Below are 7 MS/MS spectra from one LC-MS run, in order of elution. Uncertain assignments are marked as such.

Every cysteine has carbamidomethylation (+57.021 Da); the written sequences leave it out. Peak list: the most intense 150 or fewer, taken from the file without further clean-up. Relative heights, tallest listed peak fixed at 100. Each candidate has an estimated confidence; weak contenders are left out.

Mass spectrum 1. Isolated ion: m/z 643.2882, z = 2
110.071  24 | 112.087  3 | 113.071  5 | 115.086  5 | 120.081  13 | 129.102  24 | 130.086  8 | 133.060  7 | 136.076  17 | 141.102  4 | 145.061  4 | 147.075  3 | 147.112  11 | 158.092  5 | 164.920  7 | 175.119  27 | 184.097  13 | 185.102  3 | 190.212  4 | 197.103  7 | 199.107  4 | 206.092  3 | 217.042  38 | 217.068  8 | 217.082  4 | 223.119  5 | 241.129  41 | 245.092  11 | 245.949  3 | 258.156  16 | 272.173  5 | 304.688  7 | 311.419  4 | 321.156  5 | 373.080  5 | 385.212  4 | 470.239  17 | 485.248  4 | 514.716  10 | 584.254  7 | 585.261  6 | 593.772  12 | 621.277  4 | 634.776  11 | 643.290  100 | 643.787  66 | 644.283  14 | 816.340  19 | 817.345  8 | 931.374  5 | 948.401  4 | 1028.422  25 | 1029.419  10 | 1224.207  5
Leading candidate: TRPDGNCFYR
ID confidence: fairly high, 90%
Next best: none
Ion assignments: 112.09 (Imm-R-NH3), 120.08 (Imm-F), 136.08 (Imm-Y), 158.09 (y1-NH3), 175.12 (y1), 241.13 (b2-NH3), 258.16 (b2), 321.16 (b6²⁺), 470.24 (b4), 485.25 (y3), 514.72 (y8²⁺), 584.25 (y9-NH3²⁺), 634.78 (precursor-NH3²⁺), 643.29 (precursor²⁺), 643.79 (precursor²⁺ M+1), 644.28 (precursor²⁺ M+2), 816.34 (y6), 817.35 (y6 M+1), 931.37 (y7), 948.40 (b8), 1028.42 (y8), 1029.42 (y8 M+1)

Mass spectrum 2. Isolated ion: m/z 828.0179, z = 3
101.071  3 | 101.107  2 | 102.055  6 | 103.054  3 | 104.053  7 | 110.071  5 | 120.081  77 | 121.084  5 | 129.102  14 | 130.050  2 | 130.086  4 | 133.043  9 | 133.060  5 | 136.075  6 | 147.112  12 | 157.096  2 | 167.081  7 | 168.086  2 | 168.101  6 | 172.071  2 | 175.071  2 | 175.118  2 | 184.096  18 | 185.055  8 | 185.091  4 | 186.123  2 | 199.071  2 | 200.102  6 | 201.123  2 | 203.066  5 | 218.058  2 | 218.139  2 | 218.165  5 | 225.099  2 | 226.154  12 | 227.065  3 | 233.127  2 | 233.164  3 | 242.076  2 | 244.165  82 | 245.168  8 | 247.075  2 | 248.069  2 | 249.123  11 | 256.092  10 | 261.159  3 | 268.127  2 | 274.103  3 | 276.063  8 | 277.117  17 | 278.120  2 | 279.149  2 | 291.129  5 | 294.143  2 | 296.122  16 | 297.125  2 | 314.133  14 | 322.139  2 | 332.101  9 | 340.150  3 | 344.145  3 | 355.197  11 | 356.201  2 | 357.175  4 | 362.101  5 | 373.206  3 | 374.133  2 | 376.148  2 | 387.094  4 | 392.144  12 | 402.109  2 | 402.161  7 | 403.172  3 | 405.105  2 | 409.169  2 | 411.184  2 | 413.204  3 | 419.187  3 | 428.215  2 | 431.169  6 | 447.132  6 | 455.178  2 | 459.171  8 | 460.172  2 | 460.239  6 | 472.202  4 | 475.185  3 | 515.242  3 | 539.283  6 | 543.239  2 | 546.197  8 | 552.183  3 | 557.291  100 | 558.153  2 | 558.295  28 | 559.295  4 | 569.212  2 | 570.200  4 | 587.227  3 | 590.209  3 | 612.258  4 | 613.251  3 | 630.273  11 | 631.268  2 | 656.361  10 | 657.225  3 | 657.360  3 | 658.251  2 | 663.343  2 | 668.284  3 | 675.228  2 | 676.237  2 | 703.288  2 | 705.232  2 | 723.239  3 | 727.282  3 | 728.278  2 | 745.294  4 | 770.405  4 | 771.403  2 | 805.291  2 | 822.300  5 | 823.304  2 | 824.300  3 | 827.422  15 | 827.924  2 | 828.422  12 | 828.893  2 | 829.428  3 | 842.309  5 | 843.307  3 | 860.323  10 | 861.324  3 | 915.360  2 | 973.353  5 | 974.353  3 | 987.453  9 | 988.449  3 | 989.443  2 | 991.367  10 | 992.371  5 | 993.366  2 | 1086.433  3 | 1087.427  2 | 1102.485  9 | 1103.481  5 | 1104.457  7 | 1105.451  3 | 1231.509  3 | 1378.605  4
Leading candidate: DSAQK[Succinyl]DDMIFEDCGNVPSEPK
ID confidence: high, 99%
Next best: none
Ion assignments: 101.07 (Imm-Q), 101.11 (Imm-K), 102.06 (Imm-E), 104.05 (Imm-M), 120.08 (Imm-F), 121.08 (Imm-F M+1), 129.10 (y1-H2O), 130.09 (y1-NH3), 133.04 (Imm-C(cam)), 147.11 (y1), 157.10 (int PS-CO), 167.08 (int PS-H2O), 168.09 (int PS-H2O M+1), 172.07 (int GN), 175.07 (a2), 185.06 (b2-H2O), 185.09 (int PS), 200.10 (int AQ), 203.07 (b2), 218.06 (int CG), 226.15 (y2-H2O), 233.16 (int IF-CO), 244.17 (y2), 245.17 (y2 M+1), 247.08 (int DM), 248.07 (int DC-CO), 249.12 (int FE-CO), 256.09 (b3-H2O), 261.16 (int IF), 274.10 (b3), 276.06 (int DC), 277.12 (int FE), 278.12 (int FE M+1), 279.15 (y5²⁺), 296.12 (int PSE-H2O), 297.13 (int PSE-H2O M+1), 314.13 (int PSE), 332.10 (int CGN), 344.15 (int K[Succinyl]D), 355.20 (y3-H2O), 356.20 (y3-H2O M+1), 357.18 (int QK[Succinyl]), 362.10 (int DDM), 373.21 (y3), 374.13 (int FED-H2O), 387.09 (int EDC-H2O), 392.14 (int FED), 402.16 (b4), 405.11 (int EDC), 411.18 (int PSEP), 413.20 (int VPSE), 428.22 (int AQK[Succinyl]), 431.17 (int CGNV), 447.13 (int DCGN), 459.17 (int K[Succinyl]DD), 460.17 (int K[Succinyl]DD M+1), 460.24 (y4), 472.20 (int QK[Succinyl]D), 475.19 (int DDMI), 515.24 (int SAQK[Succinyl]), 539.28 (y5-H2O), 543.24 (int AQK[Succinyl]D), 557.29 (y5), 558.30 (y5 M+1), 559.30 (y5 M+2), 587.23 (int QK[Succinyl]DD), 590.21 (int K[Succinyl]DDM), 612.26 (b5-H2O), 613.25 (b5-NH3), 630.27 (b5), 656.36 (y6), 657.36 (y6 M+1), 727.28 (b6-H2O), 745.29 (b6), 770.41 (y7), 771.40 (y7 M+1), 842.31 (b7-H2O), 843.31 (b7-H2O M+1), 860.32 (b7), 861.32 (b7 M+1), 973.35 (b8-H2O), 974.35 (b8-H2O M+1), 987.45 (y9), 988.45 (y9 M+1), 991.37 (b8), 992.37 (b8 M+1), 993.37 (b8 M+2), 1086.43 (b9-H2O), 1087.43 (b9-H2O M+1), 1102.49 (y10), 1103.48 (y10 M+1), 1104.46 (b9), 1105.45 (b9 M+1), 1231.51 (y11), 1378.61 (y12)

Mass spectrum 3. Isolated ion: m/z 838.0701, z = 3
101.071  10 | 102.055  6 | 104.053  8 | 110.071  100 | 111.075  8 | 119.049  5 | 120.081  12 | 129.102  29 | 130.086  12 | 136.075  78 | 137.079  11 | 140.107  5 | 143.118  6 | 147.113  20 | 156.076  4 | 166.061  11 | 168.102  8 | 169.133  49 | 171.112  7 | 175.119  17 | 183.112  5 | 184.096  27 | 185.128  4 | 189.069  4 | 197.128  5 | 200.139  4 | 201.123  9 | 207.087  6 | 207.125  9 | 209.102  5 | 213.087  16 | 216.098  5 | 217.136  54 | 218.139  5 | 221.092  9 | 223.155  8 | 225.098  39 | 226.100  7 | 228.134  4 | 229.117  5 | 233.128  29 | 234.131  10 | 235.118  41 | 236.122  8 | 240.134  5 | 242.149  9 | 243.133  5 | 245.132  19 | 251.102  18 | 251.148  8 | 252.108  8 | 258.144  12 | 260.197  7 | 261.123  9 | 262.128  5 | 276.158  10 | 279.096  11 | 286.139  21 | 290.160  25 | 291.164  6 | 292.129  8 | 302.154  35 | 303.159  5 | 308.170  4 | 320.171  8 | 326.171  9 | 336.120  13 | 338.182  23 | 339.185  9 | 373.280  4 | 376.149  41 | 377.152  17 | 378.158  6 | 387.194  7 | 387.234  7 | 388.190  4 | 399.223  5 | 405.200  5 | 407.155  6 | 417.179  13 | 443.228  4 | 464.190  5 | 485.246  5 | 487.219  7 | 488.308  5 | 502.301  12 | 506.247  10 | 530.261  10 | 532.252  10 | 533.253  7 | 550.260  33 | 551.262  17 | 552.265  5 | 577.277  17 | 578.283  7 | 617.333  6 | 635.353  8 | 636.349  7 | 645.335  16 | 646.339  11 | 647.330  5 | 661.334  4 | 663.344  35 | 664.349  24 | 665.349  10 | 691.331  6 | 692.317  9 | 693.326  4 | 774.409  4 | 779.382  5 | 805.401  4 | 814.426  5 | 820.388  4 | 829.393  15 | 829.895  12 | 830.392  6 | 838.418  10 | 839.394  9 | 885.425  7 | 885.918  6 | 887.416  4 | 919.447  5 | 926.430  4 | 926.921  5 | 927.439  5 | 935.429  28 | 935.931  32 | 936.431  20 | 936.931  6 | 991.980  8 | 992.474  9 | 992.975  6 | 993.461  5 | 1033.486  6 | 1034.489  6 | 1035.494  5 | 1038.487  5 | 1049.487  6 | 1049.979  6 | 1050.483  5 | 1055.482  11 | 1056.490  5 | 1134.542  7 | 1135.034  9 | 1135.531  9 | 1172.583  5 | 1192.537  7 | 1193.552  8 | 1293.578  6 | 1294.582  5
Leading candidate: IMGLDLPDGGHLTHGYMSDVK[Succinyl]R
ID confidence: high, 99%
Next best: none
Ion assignments: 104.05 (Imm-M), 110.07 (Imm-H), 111.08 (Imm-H M+1), 136.08 (Imm-Y), 137.08 (Imm-Y M+1), 175.12 (y1), 217.14 (a2), 218.14 (a2 M+1), 245.13 (b2), 252.11 (int GGH), 286.14 (int GLD), 302.15 (b3), 303.16 (b3 M+1), 308.17 (int GHL), 326.17 (int DLP), 399.22 (int GLDL), 417.18 (int MGLD), 464.19 (int PDGGH), 502.30 (y3), 530.26 (b5), 577.28 (int PDGGHL), 578.28 (int PDGGHL M+1), 617.33 (y4), 820.39 (y14-H2O²⁺), 829.39 (y14²⁺), 829.90 (y14²⁺ M+1), 830.39 (y14²⁺ M+2), 926.43 (y16-H2O²⁺), 926.92 (y16-NH3²⁺), 935.43 (y16²⁺), 935.93 (y16²⁺ M+1), 936.43 (y16²⁺ M+2), 936.93 (y16²⁺ M+3), 991.98 (y17²⁺), 992.47 (y17²⁺ M+1), 992.98 (y17²⁺ M+2), 1049.49 (y18²⁺), 1055.48 (y8), 1056.49 (y8 M+1), 1134.54 (y20²⁺), 1135.03 (y20²⁺ M+1), 1135.53 (y20²⁺ M+2), 1192.54 (y9), 1293.58 (y10), 1294.58 (y10 M+1)

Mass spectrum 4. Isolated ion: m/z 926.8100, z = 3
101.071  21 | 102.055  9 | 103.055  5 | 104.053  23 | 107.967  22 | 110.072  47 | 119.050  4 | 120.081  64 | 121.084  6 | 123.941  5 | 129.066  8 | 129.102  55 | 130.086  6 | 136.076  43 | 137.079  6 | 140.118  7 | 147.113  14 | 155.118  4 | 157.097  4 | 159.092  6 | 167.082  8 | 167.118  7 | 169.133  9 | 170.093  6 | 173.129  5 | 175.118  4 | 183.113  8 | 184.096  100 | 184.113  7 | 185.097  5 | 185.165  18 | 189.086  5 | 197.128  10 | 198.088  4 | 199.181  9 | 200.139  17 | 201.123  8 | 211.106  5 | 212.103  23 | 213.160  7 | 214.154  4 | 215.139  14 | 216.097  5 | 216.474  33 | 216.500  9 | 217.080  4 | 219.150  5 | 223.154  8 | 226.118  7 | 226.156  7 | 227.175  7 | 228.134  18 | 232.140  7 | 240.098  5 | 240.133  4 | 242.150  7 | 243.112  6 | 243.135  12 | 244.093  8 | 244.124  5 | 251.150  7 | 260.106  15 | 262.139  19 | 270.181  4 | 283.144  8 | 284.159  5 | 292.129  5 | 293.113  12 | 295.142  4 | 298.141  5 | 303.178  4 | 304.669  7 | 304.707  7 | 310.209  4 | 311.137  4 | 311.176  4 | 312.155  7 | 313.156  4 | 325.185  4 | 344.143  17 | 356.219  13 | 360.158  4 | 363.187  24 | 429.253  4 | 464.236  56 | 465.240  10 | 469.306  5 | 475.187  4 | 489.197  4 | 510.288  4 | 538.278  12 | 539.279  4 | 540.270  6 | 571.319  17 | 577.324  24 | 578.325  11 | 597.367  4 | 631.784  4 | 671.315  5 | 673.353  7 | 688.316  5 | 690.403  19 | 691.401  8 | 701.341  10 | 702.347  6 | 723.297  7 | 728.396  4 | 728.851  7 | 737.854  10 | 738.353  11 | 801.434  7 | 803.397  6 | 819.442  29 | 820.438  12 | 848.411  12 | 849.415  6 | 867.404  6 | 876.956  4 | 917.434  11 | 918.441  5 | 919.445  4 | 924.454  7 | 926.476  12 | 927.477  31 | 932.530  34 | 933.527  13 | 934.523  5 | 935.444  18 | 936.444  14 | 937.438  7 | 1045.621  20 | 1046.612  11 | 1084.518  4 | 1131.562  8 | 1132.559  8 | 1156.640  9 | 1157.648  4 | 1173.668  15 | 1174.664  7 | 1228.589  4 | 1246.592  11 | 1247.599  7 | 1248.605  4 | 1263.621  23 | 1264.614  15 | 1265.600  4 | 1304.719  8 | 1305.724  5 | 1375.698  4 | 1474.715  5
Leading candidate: VIGMHYFSPVDK[Succinyl]MQLLEIITTDK
ID confidence: high, 99%
Next best: none
Ion assignments: 101.07 (Imm-Q), 102.06 (Imm-E), 104.05 (Imm-M), 110.07 (Imm-H), 120.08 (Imm-F), 121.08 (Imm-F M+1), 129.10 (y1-H2O), 130.09 (y1-NH3), 136.08 (Imm-Y), 137.08 (Imm-Y M+1), 147.11 (y1), 169.13 (int PV-CO), 185.17 (a2), 189.09 (int TD-CO), 197.13 (int PV), 199.18 (int LL-CO), 213.16 (b2), 214.15 (int QL-CO), 215.14 (int IT), 217.08 (int TD), 227.18 (int LL), 242.15 (int QL), 243.14 (int LE), 260.11 (int MQ), 262.14 (y2), 270.18 (b3), 283.14 (int YF-CO), 284.16 (int SPV), 311.14 (int YF), 312.16 (int PVD), 344.14 (int DK[Succinyl]), 356.22 (int LLE), 360.16 (int K[Succinyl]M), 363.19 (y3), 464.24 (y4), 465.24 (y4 M+1), 475.19 (int DK[Succinyl]M), 510.29 (a5), 538.28 (b5), 539.28 (b5 M+1), 540.27 (int PVDK[Succinyl]), 577.32 (y5), 578.33 (y5 M+1), 673.35 (a6), 690.40 (y6), 691.40 (y6 M+1), 701.34 (b6), 702.35 (b6 M+1), 728.85 (b12-H2O²⁺), 737.85 (b12²⁺), 738.35 (b12²⁺ M+1), 801.43 (y7-H2O), 819.44 (y7), 820.44 (y7 M+1), 848.41 (b7), 849.42 (b7 M+1), 867.40 (b14²⁺), 917.43 (b8-H2O), 918.44 (b8-H2O M+1), 919.45 (b8-H2O M+2), 932.53 (y8), 933.53 (y8 M+1), 934.52 (y8 M+2), 935.44 (b8), 936.44 (b8 M+1), 1045.62 (y9), 1131.56 (b10), 1132.56 (b10 M+1), 1156.64 (y10-NH3), 1157.65 (y10-NH3 M+1), 1173.67 (y10), 1174.66 (y10 M+1), 1228.59 (b11-H2O), 1246.59 (b11), 1247.60 (b11 M+1), 1248.61 (b11 M+2), 1304.72 (y11), 1305.72 (y11 M+1), 1474.72 (b12)

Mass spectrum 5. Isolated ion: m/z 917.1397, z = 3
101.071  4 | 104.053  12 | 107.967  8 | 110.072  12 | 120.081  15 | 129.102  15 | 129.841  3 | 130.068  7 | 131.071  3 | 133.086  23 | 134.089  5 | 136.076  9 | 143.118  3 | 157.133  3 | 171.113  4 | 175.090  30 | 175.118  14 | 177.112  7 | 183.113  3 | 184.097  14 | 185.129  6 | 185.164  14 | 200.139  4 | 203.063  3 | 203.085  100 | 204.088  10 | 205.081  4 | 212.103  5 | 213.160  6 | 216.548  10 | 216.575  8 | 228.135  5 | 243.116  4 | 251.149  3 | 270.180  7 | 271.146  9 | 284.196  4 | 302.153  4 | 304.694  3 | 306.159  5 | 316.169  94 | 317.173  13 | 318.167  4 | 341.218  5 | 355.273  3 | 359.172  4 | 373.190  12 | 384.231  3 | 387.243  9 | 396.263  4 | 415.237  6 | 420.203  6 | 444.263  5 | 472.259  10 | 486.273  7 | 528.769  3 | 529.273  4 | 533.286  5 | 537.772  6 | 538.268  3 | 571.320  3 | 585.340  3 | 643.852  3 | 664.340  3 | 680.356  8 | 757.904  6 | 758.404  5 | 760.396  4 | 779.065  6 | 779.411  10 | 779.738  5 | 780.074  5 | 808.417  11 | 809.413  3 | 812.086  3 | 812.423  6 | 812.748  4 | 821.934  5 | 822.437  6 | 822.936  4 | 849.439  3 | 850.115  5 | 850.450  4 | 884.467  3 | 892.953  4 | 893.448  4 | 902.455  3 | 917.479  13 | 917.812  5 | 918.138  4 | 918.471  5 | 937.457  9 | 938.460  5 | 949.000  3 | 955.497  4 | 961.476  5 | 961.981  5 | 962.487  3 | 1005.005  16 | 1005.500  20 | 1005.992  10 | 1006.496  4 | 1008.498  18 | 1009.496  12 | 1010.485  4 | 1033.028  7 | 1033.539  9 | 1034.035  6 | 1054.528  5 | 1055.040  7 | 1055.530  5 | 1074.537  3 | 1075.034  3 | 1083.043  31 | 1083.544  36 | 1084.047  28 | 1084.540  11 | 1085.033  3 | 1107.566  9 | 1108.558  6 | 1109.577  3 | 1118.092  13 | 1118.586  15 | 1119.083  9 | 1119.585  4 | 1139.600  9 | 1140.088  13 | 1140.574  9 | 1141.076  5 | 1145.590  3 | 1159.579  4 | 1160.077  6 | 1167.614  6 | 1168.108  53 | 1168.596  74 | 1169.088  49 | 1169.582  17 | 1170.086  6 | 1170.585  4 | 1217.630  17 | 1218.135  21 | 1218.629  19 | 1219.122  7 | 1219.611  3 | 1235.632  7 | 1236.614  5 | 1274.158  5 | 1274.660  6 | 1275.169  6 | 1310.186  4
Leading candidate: KLMAMQRPGPYDRPGAGRGYNSIGR at M+1
ID confidence: very low, 35%
Next best: none
Ion assignments: 101.07 (Imm-Q), 104.05 (Imm-M), 136.08 (Imm-Y), 175.12 (y1), 415.24 (y4-NH3), 444.26 (b4), 529.27 (y5-NH3), 812.42 (b14-H2O²⁺), 1107.57 (y11)

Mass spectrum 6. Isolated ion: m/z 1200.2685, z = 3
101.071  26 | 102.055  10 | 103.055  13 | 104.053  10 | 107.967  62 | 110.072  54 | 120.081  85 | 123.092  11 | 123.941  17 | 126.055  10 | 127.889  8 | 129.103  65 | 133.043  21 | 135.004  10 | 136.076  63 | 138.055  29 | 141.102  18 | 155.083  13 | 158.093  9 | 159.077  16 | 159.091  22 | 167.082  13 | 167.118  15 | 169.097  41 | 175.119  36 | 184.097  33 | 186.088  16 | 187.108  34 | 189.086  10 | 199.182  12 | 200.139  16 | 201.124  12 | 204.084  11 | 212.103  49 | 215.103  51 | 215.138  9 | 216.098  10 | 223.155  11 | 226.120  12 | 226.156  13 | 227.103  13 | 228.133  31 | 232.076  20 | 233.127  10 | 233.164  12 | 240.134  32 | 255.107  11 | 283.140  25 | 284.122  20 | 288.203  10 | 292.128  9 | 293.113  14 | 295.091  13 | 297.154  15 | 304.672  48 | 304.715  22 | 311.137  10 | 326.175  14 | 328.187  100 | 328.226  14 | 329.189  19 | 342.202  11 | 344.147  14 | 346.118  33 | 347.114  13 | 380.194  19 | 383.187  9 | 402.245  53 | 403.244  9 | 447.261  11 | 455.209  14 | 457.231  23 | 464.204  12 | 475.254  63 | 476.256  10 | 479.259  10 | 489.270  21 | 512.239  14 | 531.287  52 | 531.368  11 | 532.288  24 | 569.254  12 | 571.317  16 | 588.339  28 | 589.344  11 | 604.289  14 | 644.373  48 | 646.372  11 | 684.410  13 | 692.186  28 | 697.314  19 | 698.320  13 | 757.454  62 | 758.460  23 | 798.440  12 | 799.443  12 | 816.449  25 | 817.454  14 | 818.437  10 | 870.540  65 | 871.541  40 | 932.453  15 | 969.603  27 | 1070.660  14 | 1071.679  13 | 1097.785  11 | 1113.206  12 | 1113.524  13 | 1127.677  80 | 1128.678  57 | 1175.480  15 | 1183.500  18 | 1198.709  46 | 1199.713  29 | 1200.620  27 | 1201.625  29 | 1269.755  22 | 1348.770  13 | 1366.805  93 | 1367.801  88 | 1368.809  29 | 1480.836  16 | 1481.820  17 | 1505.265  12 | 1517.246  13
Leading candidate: DVIFLKDCVGPEVEQACANPDNGSIILLENLR
ID confidence: fairly high, 90%
Next best: none
Ion assignments: 101.07 (Imm-Q), 102.06 (Imm-E), 120.08 (Imm-F), 133.04 (Imm-C(cam)), 158.09 (y1-NH3), 175.12 (y1), 187.11 (a2), 215.10 (b2), 283.14 (int ANP), 284.12 (int GPE), 288.20 (y2), 328.19 (b3), 329.19 (b3 M+1), 346.12 (int CAN), 402.25 (y3), 403.24 (y3 M+1), 447.26 (a4), 475.25 (b4), 476.26 (b4 M+1), 531.29 (y4), 532.29 (y4 M+1), 588.34 (b5), 589.34 (b5 M+1), 644.37 (y5), 757.45 (y6), 758.46 (y6 M+1), 870.54 (y7), 871.54 (y7 M+1), 1070.66 (y9), 1127.68 (y10), 1128.68 (y10 M+1)

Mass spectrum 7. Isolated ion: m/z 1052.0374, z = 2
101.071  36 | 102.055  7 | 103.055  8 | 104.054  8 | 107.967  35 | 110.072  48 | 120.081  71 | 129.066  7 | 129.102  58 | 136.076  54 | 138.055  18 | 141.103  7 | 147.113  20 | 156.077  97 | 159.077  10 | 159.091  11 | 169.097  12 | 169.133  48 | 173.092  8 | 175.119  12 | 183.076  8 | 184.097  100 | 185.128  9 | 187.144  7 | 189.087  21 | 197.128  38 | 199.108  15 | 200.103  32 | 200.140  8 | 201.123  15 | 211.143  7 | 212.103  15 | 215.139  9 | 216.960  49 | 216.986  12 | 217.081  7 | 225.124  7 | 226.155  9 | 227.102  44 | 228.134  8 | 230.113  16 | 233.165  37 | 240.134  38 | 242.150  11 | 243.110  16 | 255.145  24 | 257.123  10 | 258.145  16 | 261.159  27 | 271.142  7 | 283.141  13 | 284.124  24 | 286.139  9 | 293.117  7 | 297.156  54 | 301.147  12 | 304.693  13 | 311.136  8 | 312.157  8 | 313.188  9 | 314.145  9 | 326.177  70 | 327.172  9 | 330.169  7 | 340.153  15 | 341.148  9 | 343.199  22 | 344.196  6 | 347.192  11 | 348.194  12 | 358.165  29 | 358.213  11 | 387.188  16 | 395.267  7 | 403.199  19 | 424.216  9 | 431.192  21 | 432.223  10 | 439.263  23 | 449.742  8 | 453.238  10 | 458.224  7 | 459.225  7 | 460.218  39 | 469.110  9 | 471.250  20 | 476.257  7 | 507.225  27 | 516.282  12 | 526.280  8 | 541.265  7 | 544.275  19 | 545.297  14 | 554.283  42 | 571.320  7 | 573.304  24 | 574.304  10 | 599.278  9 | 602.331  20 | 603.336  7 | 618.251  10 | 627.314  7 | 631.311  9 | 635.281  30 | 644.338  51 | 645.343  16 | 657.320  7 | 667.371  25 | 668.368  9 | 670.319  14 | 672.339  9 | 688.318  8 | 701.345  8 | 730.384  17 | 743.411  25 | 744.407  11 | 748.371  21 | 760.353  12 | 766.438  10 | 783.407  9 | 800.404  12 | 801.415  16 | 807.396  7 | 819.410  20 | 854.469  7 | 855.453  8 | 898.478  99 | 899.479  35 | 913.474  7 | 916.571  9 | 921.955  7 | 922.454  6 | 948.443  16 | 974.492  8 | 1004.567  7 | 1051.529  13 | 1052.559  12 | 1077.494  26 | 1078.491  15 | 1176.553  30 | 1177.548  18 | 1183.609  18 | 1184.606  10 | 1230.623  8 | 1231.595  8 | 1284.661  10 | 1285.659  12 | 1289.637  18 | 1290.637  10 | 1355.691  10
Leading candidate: IFPVEK[Succinyl]LVEEAIQCAEK
ID confidence: high, 99%
Next best: none
Ion assignments: 101.07 (Imm-Q), 102.06 (Imm-E), 120.08 (Imm-F), 129.10 (y1-H2O), 147.11 (y1), 233.17 (a2), 258.15 (y2-H2O), 261.16 (b2), 330.17 (y3-NH3), 347.19 (y3), 358.21 (b3), 439.26 (b4-H2O), 507.23 (y4), 618.25 (y5-NH3), 635.28 (y5), 748.37 (y6), 819.41 (y7), 921.96 (y15²⁺), 922.45 (y15²⁺ M+1), 948.44 (y8), 1077.49 (y9), 1078.49 (y9 M+1), 1176.55 (y10), 1177.55 (y10 M+1), 1284.66 (b10), 1285.66 (b10 M+1), 1289.64 (y11), 1290.64 (y11 M+1), 1355.69 (b11)

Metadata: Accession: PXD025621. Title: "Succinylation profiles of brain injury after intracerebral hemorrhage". Derived from Mus musculus. Experimental condition: strain: C57BL/6; material: brain tissue; treatment: sham (saline injection); time: 3 days after surgery; extract: succinyllysine-enriched peptides. Proteins were digested with trypsin. Which instrument and fragmentation? Q Exactive HF and HCD.